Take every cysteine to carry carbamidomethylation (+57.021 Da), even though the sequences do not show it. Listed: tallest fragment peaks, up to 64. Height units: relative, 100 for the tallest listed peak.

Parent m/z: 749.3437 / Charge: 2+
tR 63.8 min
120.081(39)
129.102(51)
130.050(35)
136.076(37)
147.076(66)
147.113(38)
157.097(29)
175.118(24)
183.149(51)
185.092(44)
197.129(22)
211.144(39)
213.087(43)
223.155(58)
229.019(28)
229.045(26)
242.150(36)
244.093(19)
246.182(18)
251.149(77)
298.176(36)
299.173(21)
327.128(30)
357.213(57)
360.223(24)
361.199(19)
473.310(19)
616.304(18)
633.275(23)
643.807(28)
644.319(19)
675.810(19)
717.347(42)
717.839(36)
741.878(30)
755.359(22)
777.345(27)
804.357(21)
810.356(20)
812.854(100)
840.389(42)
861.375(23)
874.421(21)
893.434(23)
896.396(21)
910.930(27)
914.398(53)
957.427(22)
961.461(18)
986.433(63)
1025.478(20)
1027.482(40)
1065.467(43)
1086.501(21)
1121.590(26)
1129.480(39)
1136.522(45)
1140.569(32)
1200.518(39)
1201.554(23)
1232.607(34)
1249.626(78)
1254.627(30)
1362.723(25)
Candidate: SPLAGDFISM(ox)QCR
Estimated confidence: 0.90
Monoisotopic mass: 1496.6752 Da; Error: -1.6 ppm; Share of listed intensity explained: 19%; Bond coverage: 6 of 12; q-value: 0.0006; Taxon: Homo sapiens; Residues whose order the peaks leave open: S1-P2, G5-D6, I8-C12
Peak labels: 1136.522 (y10-CH4SO+), 185.092 (b2+), 717.347 (precursor-CH4SO++), 120.081 (immonium F), 1129.480 (y9+), 1200.518 (y10+), 298.176 (b3+), 157.097 (a2+), 175.118 (y1+), 893.434 (y7-CH4SO+), 633.275 (y5-CH4SO+), 957.427 (y7+), 810.356 (y6+)

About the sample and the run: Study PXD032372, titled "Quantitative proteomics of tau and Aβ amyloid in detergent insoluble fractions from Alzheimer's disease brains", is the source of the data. Material from Homo sapiens was analysed. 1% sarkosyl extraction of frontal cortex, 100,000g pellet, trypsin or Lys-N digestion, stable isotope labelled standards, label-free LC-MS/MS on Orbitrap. Sample conditions: material: frontal cortex; clinical group: Alzheimer's disease. The proteins had been digested by trypsin. Acquired on Orbitrap Eclipse with HCD.